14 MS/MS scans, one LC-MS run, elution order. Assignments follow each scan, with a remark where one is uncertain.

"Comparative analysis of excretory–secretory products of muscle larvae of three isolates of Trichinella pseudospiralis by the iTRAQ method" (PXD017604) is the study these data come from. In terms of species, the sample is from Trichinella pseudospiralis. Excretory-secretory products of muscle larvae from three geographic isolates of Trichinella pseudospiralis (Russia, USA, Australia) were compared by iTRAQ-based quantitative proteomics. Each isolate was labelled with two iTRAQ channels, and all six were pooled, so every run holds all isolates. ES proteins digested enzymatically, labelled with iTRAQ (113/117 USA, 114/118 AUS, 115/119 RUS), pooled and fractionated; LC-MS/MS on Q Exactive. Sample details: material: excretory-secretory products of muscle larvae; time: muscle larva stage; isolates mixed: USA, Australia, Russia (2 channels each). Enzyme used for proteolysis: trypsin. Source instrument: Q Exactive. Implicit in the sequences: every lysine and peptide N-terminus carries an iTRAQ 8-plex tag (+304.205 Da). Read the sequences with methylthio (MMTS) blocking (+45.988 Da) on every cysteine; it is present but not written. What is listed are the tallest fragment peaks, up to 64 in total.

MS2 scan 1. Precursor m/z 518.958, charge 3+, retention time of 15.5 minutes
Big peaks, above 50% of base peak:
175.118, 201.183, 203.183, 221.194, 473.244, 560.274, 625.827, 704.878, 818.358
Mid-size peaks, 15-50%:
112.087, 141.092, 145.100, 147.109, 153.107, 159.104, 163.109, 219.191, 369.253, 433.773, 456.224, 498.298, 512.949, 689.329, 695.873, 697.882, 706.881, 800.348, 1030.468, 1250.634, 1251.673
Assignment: KEESPSNR
Confidence: highly likely
Modifications: only the fixed ones
Molecular formula: C51[13C]14H111N19[15N]2O22
Cleavages seen: 5 of 7
Order taken from the database: P5-N7
Ions assigned:
112.087	imm(R-NH3)
175.118	y1
369.253	b1 2+
433.773	b2 2+
456.224	y4-NH3
473.244	y4
498.298	b3 2+
512.949	prec-H2O 3+
560.274	y5
689.329	y6
800.348	y7-H2O
818.358	y7

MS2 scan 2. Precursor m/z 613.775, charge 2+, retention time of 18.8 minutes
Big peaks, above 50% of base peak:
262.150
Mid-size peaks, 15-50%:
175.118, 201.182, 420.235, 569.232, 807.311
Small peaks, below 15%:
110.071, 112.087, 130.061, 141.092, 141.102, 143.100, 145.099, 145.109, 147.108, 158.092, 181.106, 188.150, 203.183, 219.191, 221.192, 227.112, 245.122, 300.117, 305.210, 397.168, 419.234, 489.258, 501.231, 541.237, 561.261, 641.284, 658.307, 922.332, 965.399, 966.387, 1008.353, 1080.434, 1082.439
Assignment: DCPPSDSR
Confidence: more likely than not
Ions assigned:
112.087	imm(R-NH3)
158.092	y1-NH3
175.118	y1
245.122	y2-NH3
262.150	y2
300.117	int PSD
305.210	whole tag
397.168	int PPSD
420.235	b1
541.237	a2
561.261	y5
569.232	b2
641.284	y6-NH3
658.307	y6
807.311	y7
965.399	b6

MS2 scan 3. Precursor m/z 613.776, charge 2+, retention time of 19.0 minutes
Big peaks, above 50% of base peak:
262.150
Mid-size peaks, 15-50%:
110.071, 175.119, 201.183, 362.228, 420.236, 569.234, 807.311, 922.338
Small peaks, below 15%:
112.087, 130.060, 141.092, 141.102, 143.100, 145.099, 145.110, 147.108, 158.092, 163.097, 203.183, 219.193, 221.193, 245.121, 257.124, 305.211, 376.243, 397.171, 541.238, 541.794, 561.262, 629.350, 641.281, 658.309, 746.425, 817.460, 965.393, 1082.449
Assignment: DCPPSDSR
Confidence: more likely than not
Ions assigned:
112.087	imm(R-NH3)
158.092	y1-NH3
175.119	y1
245.121	y2-NH3
262.150	y2
305.211	whole tag
397.171	int PPSD
420.236	b1
541.238	a2
561.262	y5
569.234	b2
641.281	y6-NH3
658.309	y6
807.311	y7
965.393	b6

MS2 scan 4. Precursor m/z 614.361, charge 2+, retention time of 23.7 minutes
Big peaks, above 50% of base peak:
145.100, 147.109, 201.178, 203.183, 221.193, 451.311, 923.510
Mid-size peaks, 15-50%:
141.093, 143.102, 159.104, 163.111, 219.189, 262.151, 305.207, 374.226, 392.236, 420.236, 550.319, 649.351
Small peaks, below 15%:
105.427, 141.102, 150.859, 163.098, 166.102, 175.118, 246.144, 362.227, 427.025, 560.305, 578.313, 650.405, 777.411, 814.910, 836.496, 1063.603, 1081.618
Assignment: not identified

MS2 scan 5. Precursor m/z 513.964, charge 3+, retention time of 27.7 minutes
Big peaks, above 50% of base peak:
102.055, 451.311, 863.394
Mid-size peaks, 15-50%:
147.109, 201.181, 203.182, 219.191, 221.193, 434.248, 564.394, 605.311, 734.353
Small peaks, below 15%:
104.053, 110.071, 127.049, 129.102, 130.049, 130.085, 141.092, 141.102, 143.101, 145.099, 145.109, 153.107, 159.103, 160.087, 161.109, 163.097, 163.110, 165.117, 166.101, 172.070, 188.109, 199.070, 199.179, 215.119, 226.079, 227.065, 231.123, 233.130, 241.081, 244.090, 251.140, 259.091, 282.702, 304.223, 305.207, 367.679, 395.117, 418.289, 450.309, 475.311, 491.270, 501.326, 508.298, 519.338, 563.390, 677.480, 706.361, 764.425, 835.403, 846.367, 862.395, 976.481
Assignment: EGNEELLK
Confidence: highly likely
Modifications: only the fixed ones
Molecular formula: C53[13C]14H114N16[15N]2O22
Cleavages seen: 7 of 7
Order taken from the database: none
Ions assigned:
102.055	imm(E)
172.070	int GN
226.079	int NE-H2O
241.081	int EE-H2O
244.090	int NE
259.091	int EE
282.702	y2 2+
305.207	whole tag
434.248	b1
451.311	y1
491.270	b2
564.394	y2
605.311	b3
677.480	y3
706.361	a4
734.353	b4
835.403	a5
846.367	b5-NH3
863.394	b5
976.481	b6

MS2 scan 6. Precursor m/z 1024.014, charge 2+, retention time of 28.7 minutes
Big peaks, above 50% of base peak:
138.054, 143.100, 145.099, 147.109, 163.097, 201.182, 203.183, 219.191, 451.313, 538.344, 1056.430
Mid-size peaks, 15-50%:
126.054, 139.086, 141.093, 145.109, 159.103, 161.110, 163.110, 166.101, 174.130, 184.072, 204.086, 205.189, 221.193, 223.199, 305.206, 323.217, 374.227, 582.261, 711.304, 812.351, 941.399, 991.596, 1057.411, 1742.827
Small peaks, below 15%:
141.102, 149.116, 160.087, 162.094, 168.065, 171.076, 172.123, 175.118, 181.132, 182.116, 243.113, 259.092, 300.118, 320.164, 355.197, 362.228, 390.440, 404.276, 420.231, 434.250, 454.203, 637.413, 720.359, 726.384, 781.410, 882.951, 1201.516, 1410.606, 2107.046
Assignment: none found

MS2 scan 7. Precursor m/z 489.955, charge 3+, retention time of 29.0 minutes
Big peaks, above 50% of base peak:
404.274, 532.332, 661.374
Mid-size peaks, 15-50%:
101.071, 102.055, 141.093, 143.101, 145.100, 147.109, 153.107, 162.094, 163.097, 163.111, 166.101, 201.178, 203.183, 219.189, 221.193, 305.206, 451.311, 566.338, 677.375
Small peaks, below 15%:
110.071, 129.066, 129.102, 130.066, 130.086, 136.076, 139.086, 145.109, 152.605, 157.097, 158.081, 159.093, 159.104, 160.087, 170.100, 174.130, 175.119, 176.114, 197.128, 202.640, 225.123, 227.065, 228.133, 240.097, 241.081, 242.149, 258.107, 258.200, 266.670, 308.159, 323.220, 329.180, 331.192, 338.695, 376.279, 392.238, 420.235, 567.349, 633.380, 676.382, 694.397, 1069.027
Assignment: VQELQDK
Confidence: highly likely
Modifications: only the fixed ones
Molecular formula: C50[13C]14H110N16[15N]2O20
Cleavages seen: 6 of 6
Order taken from the database: none
Ions assigned:
102.055	imm(E)
305.206	whole tag
338.695	y3-H2O 2+
376.279	a1
404.274	b1
451.311	y1
532.332	b2
566.338	y2
633.380	a3
661.374	b3
676.382	y3-H2O
677.375	y3-NH3
694.397	y3

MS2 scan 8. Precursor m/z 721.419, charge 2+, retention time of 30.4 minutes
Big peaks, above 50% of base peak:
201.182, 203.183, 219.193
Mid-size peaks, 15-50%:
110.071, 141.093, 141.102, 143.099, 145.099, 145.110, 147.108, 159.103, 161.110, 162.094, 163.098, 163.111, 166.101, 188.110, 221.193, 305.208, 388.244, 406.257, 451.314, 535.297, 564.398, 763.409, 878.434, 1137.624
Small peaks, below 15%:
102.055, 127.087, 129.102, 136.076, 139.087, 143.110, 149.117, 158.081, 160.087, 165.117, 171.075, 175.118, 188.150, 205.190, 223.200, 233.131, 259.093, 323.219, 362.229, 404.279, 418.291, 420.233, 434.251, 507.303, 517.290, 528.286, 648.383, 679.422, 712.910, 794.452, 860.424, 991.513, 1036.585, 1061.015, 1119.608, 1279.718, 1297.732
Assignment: TELDDIK
Confidence: highly likely
Modifications: only the fixed ones
Molecular formula: C49[13C]14H108N14[15N]2O21
Cleavages seen: 6 of 6
Order taken from the database: none
Ions assigned:
102.055	imm(E)
305.208	whole tag
406.257	b1
451.314	y1
507.303	a2
517.290	b2-H2O
535.297	b2
564.398	y2
648.383	b3
679.422	y3
712.910	prec-NH3 2+
763.409	b4
794.452	y4
860.424	b5-H2O
878.434	b5
991.513	b6
1036.585	y6

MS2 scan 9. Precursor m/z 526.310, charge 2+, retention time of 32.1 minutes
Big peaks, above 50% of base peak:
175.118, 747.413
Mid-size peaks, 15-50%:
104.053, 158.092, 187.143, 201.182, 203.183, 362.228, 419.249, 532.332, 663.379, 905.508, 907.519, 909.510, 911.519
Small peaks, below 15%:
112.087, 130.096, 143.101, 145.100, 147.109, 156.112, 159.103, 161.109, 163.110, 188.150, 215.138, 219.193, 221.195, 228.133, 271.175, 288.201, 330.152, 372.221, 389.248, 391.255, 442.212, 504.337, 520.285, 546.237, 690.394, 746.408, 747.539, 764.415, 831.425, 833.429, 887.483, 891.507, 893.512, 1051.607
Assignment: GGLMTLR
Confidence: highly likely
Modifications: only the fixed ones
Molecular formula: C38[13C]7H82N13[15N]O12S
Cleavages seen: 6 of 6
Order taken from the database: none
Ions assigned:
104.053	imm(M)
112.087	imm(R-NH3)
158.092	y1-NH3
175.118	y1
187.143	int TL-CO
215.138	int TL
271.175	y2-NH3
288.201	y2
362.228	b1
372.221	y3-NH3
389.248	y3
391.255	a2
419.249	b2
504.337	a3
520.285	y4
532.332	b3
663.379	b4
690.394	y6
746.408	b5-H2O
764.415	b5
1051.607	prec

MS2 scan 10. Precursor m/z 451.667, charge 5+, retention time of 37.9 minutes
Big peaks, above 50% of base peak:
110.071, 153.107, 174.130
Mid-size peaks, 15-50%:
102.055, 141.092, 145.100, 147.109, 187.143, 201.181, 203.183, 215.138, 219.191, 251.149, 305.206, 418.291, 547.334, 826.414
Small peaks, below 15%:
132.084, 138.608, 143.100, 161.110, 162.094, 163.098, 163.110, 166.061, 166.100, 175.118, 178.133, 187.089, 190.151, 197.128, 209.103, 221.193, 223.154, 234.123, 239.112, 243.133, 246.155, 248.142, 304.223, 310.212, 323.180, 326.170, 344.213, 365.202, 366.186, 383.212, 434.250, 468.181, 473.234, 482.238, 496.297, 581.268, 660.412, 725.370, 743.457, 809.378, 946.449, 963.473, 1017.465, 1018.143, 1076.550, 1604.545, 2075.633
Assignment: no peptide assigned

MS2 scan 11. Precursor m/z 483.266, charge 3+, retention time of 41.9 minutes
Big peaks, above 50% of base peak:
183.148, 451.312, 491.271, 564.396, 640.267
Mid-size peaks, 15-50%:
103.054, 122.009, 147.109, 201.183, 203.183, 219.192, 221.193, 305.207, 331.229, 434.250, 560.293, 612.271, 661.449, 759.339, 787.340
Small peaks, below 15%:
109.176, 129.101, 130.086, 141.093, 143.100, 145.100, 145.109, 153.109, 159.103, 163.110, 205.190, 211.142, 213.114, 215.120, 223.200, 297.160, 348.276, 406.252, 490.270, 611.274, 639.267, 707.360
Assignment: EGCFPLK
Confidence: highly likely
Modifications: only the fixed ones
Molecular formula: C51[13C]14H106N14[15N]2O16S2
Cleavages seen: 6 of 6
Order taken from the database: none
Ions assigned:
183.148	int PL-CO
211.142	int PL
305.207	whole tag
331.229	y3 2+
406.252	a1
434.250	b1
451.312	y1
491.271	b2
564.396	y2
612.271	a3
640.267	b3
661.449	y3
759.339	a4
787.340	b4

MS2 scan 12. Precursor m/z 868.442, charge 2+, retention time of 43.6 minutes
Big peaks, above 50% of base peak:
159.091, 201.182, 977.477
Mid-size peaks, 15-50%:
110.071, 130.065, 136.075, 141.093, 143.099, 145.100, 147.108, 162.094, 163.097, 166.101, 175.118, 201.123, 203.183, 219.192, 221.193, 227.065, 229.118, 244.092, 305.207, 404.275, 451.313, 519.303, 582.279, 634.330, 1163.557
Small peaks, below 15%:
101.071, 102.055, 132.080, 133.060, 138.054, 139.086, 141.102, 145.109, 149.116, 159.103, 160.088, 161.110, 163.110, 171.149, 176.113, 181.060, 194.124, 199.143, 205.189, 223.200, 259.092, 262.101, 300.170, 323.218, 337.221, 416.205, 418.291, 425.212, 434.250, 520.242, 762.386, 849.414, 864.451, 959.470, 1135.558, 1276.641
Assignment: no peptide assigned

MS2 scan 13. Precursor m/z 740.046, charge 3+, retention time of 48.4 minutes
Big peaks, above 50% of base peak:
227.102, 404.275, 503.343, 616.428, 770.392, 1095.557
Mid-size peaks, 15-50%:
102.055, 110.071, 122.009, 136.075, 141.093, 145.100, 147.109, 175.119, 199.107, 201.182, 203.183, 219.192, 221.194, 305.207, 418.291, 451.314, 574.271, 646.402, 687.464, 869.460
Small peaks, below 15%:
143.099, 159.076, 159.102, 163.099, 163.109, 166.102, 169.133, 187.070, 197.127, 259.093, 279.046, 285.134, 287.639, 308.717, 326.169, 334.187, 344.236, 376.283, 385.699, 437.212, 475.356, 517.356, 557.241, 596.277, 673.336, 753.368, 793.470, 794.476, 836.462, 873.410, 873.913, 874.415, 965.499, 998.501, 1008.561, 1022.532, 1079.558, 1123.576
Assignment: IVVANSAEFAFGEQFER
Confidence: about even
Ions assigned:
102.055	imm(E)
175.119	y1
418.291	b1
517.356	b2
557.241	y9-NH3 2+
616.428	b3
687.464	b4

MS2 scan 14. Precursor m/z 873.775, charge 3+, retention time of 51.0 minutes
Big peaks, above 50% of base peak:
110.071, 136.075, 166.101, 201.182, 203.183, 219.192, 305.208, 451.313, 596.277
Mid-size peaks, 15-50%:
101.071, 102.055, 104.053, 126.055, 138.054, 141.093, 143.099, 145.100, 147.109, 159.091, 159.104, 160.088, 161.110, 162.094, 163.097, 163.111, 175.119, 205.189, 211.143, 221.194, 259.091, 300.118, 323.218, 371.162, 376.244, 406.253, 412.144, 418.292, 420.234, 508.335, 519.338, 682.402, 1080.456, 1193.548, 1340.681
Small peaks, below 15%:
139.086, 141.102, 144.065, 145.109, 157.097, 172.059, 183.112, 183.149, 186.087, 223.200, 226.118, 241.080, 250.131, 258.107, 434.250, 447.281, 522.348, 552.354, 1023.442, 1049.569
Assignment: DSEEEEGLMGQVNEFIGK
Confidence: more likely than not
Ions assigned:
101.071	imm(Q)
102.055	imm(E)
104.053	imm(M)
305.208	whole tag
376.244	y4-NH3 2+
420.234	b1
451.313	y1
508.335	y2
1023.442	b6
1080.456	b7
1193.548	b8